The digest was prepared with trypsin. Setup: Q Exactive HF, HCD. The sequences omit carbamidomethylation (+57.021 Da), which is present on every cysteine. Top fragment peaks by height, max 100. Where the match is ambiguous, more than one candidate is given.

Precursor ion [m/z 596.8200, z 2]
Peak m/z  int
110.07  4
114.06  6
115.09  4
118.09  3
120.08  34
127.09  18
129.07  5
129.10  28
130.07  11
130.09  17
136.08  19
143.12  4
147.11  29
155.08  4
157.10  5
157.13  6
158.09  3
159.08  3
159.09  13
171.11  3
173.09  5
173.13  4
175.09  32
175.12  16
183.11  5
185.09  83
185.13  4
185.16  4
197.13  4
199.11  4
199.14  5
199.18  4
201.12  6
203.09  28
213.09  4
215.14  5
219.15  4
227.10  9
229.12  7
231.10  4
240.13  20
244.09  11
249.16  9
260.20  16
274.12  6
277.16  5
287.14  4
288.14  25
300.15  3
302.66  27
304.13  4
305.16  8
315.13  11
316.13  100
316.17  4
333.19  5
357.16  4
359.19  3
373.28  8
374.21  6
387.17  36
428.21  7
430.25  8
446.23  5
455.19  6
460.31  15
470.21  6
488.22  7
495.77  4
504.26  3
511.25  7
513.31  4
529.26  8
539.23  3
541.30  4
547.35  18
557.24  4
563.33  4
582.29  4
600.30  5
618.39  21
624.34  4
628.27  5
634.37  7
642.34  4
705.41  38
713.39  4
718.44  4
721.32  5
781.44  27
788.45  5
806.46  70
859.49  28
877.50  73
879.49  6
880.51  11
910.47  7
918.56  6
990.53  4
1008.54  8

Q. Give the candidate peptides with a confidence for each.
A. [Acetyl]-AAMATSASSLLK
Match probability: 0.99
Next best: -

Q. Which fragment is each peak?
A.
114.06	b(1)
129.10	y(1)-H2O
130.09	y(1)-NH3
147.11	y(1)
155.08	internal-AT-H2O
157.10	a(2)
159.08	internal-SA
173.09	internal-AT
173.13	internal-SL-CO
175.09	internal-AM-CO
183.11	internal-SL-H2O
185.09	b(2)
201.12	internal-SL
203.09	internal-AM
260.20	y(2)
274.12	internal-AMA
288.14	a(3)
304.13	internal-MAT
316.13	b(3)
359.19	internal-ASSL
373.28	y(3)
387.17	b(4)
430.25	y(9)-H2O++
460.31	y(4)
470.21	b(5)-H2O
488.22	b(5)
495.77	y(10)-H2O++
547.35	y(5)
557.24	b(6)-H2O
618.39	y(6)
628.27	b(7)-H2O
705.41	y(7)
788.45	y(8)-H2O
806.46	y(8)
859.49	y(9)-H2O
877.50	y(9)
990.53	y(10)-H2O
1008.54	y(10)
Likely interfering peptide: GADAVFAFQLR, 2+, precursor 597.82. Ions: b(2) 129.07, y(1) 175.12, b(3) 244.09, b(4) 315.13, y(4) 563.33, y(5) 634.37, y(6) 781.44, y(7) 880.51